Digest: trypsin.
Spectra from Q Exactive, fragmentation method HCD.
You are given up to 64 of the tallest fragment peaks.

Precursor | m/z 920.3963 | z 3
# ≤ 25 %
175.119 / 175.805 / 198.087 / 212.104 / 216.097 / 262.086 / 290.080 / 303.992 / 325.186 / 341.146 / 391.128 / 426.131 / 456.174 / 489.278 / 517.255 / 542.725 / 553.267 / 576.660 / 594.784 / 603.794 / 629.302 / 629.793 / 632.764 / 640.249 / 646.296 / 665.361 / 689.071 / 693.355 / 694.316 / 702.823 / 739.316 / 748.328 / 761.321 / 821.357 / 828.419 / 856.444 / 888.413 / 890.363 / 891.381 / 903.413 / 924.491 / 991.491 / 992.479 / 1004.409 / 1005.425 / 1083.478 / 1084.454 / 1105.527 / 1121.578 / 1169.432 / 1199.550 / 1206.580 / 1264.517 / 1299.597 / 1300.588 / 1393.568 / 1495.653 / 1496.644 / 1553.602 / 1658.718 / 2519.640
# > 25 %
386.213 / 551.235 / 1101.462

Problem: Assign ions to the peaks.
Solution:
175.119 y1
198.087 NT-H2O internal
212.104 PN internal
216.097 NT internal
262.086 TC[Carbamidomethyl] internal
290.080 C[Carbamidomethyl]E internal
341.146 PNE internal
386.213 y3
391.128 TC[Carbamidomethyl]E internal
456.174 PNED internal
517.255 y4
542.725 y9-NH3++
551.235 y9++
553.267 b9++
594.784 b10-H2O++
603.794 b10++
632.764 y10++
646.296 y5
665.361 b6
739.316 b12-H2O++
748.328 b12++
761.321 y6
821.357 b13-NH3++
828.419 b7
890.363 y7
991.491 b8
1004.409 y8
1101.462 y9
1105.527 b9
1206.580 b10
1264.517 y10
1393.568 y11
1495.653 b12
1553.602 y12
1658.718 b13

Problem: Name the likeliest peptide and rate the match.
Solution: IVHSLDYYNTC[Carbamidomethyl]EYPNEDEMPNR
Est. probability: 0.99

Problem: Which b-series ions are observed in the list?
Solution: b6, b7, b8, b9, b10, b12 and b13.